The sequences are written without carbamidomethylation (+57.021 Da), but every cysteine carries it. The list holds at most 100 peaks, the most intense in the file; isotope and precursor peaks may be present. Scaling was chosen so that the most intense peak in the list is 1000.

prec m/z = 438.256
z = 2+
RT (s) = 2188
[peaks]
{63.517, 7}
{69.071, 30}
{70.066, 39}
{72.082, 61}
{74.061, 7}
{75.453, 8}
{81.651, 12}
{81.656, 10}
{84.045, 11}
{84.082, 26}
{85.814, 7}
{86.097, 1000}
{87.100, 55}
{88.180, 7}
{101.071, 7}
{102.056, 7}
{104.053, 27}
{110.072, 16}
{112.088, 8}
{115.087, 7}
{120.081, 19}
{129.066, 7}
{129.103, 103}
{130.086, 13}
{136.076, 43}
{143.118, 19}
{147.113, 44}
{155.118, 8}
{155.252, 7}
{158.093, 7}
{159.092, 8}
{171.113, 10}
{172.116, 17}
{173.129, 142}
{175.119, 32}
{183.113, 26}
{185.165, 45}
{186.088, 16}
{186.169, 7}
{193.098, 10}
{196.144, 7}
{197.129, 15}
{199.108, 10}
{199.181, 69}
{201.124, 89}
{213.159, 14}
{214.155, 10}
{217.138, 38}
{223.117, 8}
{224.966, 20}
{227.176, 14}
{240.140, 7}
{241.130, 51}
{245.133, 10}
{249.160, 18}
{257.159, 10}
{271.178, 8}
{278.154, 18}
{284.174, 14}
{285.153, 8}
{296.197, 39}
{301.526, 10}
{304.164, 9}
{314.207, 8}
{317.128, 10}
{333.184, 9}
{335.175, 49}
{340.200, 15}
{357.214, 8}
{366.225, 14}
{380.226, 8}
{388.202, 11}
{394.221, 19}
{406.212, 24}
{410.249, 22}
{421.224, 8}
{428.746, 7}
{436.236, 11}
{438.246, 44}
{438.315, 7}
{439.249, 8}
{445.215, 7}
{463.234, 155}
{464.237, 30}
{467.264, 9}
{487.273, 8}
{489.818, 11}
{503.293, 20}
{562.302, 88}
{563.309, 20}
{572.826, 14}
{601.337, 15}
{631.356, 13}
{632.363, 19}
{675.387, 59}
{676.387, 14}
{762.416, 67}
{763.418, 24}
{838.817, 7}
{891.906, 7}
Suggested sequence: ISLVGAGMK (confidence 99%)
Modifications: none
Elemental formula: C38H70N10O11S
Calculated monoisotopic mass: 874.4946 Da
Share of listed intensity explained: 70%
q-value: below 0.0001
Order not shown by the fragments: none
What each peak is:
72.08: imm(V)
84.08: imm(K-NH3)
86.10: imm(L/I)
87.10: imm(L/I) 13C
101.07: internal GA-CO
104.05: imm(M)
129.07: internal GA
129.10: y1-H2O
130.09: y1-NH3
147.11: y1
173.13: a2
183.11: b2-H2O
185.17: internal LV-CO
186.09: internal GAG
186.17: internal LV-CO 13C
201.12: b2
213.16: internal LV
278.15: y2
285.15: internal VGAG
296.20: b3-H2O
314.21: b3
317.13: internal GAGM
335.18: y3
357.21: internal SLVG
388.20: y4-H2O
406.21: y4
463.23: y5
464.24: y5 13C
562.30: y6
563.31: y6 13C
675.39: y7
676.39: y7 13C
762.42: y8
763.42: y8 13C

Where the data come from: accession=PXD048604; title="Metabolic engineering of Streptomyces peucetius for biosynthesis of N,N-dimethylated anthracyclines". The specimen is from Streptomyces peucetius subsp. caesius. The peptides come from proteins digested with trypsin. Mass spectrometer: Q Exactive HF. Fragmentation method: HCD.